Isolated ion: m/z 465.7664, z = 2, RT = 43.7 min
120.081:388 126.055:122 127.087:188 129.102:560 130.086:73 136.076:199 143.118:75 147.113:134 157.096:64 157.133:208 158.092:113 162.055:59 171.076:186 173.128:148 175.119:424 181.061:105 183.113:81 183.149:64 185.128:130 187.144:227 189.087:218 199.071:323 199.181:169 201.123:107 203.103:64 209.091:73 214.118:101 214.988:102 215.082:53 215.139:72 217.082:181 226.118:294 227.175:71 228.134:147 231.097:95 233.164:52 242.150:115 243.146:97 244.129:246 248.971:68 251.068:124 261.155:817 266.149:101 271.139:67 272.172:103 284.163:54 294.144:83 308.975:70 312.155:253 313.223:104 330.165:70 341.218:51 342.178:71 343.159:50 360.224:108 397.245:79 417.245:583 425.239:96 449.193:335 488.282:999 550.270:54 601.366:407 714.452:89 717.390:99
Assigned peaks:
* 147.113 = y1 +K
* 261.155 = y2 +N
* 360.224 = y3 +V
* 417.245 = y4 +G
* 488.282 = y5 +A
* 601.366 = y6 +L
* 714.452 = y7 +L
* 217.082 = b2 +ES
* 330.165 = b3 +L
* 129.102 = y1-H2O
* 130.086 = y1-NH3
* 243.146 = y2-H2O
* 244.129 = y2-NH3
* 199.071 = b2-H2O
* 312.155 = b3-H2O
* 425.239 = b4-H2O
* 189.087 = a2
* 157.096 = internal GV
* 157.133 = internal LA-CO
* 173.128 = internal SL-CO
* 183.113 = internal SL-H2O
* 185.128 = internal LA
* 199.181 = internal LL-CO
* 201.123 = internal SL
* 214.118 = internal VN
* 227.175 = internal LL
* 228.134 = internal AGV
* 242.150 = internal LAG
* 271.139 = internal GVN
* 341.218 = internal LAGV
* 342.178 = internal AGVN
Interpretation: ESLLAGVNK
Assignment confidence: 99%
Chemical formula: C40H71N11O14; Mass error: +0.1 ppm; Matched intensity: 61%; Cleavages seen: 7 of 8; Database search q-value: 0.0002; From protein: Heat shock protein 60 (PTSG_09311, F2UM96); Taxon: Salpingoeca rosetta; Measured neutral mass: 929.518 Da; Order taken from the database: E1-S2

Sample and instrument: Photoaffinity probe (7.5 µM) labelling with UV crosslinking, then click chemistry to biotin-TAMRA. Streptavidin enrichment with on-bead trypsin/Lys-C digestion, or in-gel digestion. Nano-LC on a 50 cm C18 column, DDA on Q Exactive Plus/HF. Enzyme: trypsin.